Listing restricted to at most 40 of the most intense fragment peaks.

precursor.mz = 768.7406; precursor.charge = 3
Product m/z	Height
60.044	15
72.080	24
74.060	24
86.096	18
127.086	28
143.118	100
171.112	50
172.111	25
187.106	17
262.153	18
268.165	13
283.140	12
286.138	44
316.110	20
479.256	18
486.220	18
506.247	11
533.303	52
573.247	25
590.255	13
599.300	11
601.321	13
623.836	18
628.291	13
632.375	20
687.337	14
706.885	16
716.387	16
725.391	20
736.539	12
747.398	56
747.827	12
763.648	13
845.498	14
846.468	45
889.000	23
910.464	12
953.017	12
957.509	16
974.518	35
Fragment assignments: 262.153: y2; 533.303: y5; 632.375: y6; 747.398: y7; 846.468: y8; 974.518: y9; 623.836: y11++; 171.112: b2; 286.138: b3; 486.220: b5; 573.247: b6; 957.509: y9-NH3; 479.256: y9-NH3++; 716.387: y13-NH3++; 143.118: a2; 60.044: imm S; 72.080: imm V; 74.060: imm T; 86.096: imm L/I
Sequences that fit:
  AVDAESGLLTTTK[Carbamyl]QVDVGTISR, 0.90
Modifications: carbamylation on K13; Elemental formula: C96H166N28O37; Mass error: +1.3 ppm; Explained intensity: 65%; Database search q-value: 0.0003; Taxon: Haloferax mediterranei; Observed mass: 2303.200 Da; Stretches of unproven order: A1-V2, A4-E5, G7-T11, T12-K13, G18-I20, S21-R22

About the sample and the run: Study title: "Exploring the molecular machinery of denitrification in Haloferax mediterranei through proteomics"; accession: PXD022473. The sample is from Haloferax mediterranei ATCC 33500. Sample conditions: strain: R-4 (ATCC 33500); material: membrane fraction (detergent micelles); genotype: wild type; treatment: anaerobic with 50 mM nitrate (denitrifying); time: 6 days anaerobic incubation; medium: 20% salt water with 0.5% yeast extract; extract: Triton X-100 solubilised membrane proteins; method: reversed-phase peptide LC, positive ESI QTOF, Auto MS/MS. Digestion protease: trypsin. The experiment used CID for fragmentation.